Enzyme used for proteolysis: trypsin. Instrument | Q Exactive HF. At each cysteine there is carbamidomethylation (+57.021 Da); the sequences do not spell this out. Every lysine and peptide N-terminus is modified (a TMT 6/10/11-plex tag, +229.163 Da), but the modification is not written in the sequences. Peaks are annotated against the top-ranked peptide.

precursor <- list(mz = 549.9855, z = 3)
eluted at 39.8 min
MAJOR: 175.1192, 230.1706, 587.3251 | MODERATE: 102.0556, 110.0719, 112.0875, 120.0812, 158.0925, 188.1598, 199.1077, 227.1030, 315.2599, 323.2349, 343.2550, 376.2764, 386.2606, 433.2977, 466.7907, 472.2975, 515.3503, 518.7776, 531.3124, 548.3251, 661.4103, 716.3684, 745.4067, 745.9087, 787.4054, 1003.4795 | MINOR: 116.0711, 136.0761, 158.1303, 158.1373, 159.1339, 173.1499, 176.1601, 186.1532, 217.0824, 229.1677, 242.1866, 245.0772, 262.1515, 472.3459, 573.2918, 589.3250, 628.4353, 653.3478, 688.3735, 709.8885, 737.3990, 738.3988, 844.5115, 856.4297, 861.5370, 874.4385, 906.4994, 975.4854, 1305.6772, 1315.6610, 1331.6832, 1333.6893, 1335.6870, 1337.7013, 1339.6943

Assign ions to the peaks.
{"y1 +K": 376.2764, "y3(2+) +LR": 323.2349, "y9": 1305.6772, "y9(2+)": 653.3478, "b1 +L": 343.2550, "b2 +E": 472.2975, "b4 +ES": 688.3735, "b6 +EG": 874.4385, "b7 +E": 1003.4795, "y2-NH3": 515.3503, "y3-NH3": 628.4353, "b6-H2O": 856.4297, "a1": 315.2599, "a7": 975.4854, "imm. E": 102.0556, "imm. R-NH3": 112.0875, "cleaved tag": 230.1706}

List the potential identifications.
LEESEGELRK [confident, 99%]

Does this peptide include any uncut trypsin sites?
Count: 1. Location: after R9.

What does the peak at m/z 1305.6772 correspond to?
Identity of m/z 1305.6772: y9 - the last 9 residues (EESEGELRK), charge 1+.

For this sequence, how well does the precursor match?
Using the theoretical m/z of 549.9821, one obtains an error of +6.2 ppm.